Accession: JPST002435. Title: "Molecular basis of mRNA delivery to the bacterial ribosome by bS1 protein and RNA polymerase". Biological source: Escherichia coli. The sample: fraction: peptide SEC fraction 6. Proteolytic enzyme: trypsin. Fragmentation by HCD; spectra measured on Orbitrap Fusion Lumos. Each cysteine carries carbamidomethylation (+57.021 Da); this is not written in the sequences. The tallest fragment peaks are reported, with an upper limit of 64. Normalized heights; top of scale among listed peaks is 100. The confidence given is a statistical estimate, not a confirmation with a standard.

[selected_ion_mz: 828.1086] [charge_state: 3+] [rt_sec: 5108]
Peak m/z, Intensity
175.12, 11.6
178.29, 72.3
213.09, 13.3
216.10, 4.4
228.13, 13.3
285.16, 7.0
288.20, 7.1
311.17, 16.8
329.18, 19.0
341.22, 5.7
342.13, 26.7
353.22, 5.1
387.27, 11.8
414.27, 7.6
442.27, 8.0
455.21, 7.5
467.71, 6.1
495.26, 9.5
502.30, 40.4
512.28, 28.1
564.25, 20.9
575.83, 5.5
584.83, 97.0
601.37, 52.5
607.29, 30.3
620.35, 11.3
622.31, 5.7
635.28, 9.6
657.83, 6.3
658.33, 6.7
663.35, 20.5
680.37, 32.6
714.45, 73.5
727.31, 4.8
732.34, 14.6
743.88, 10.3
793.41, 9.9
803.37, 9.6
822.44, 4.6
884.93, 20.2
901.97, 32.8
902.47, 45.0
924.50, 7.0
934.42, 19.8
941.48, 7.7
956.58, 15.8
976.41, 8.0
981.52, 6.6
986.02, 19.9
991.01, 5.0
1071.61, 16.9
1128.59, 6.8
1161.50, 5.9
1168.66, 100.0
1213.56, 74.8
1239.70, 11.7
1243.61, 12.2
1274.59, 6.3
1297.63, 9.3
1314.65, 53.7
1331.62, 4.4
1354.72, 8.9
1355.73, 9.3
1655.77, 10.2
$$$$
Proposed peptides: {"LNIGNPAPFGFDAPDEILVDVIR": 0.99}
Mods: none
Monoisotopic mass: 2481.2904 Da
Error: +5.5 ppm
Matched intensity: 70%
Bonds covered: 18 of 22
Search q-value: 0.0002
Organism: Escherichia coli
Matched peaks: 175.12 (y1), 213.09 (internal-PD), 228.13 (b2), 285.16 (internal-NIG), 288.20 (y2), 341.22 (b3), 342.13 (internal-PDE), 387.27 (y3), 414.27 (y7^2), 455.21 (internal-PDEI), 495.26 (b5-17), 502.30 (y4), 512.28 (b5), 564.25 (internal-PFGFD), 575.83 (y10-18^2), 584.83 (y10^2), 601.37 (y5), 620.35 (y11^2), 635.28 (internal-PFGFDA), 663.35 (b7-17), 680.37 (b7), 714.45 (y6), 822.44 (precursor-17^3), 901.97 (y16^2), 902.47 (y16^2 M+1), 924.50 (b9), 956.58 (y8), 981.52 (b10), 986.02 (y18^2), 1071.61 (y9), 1128.59 (b11), 1168.66 (y10), 1239.70 (y11), 1243.61 (b12), 1297.63 (b13-17), 1314.65 (b13), 1354.72 (y12), 1355.73 (y12 M+1), 1655.77 (b16)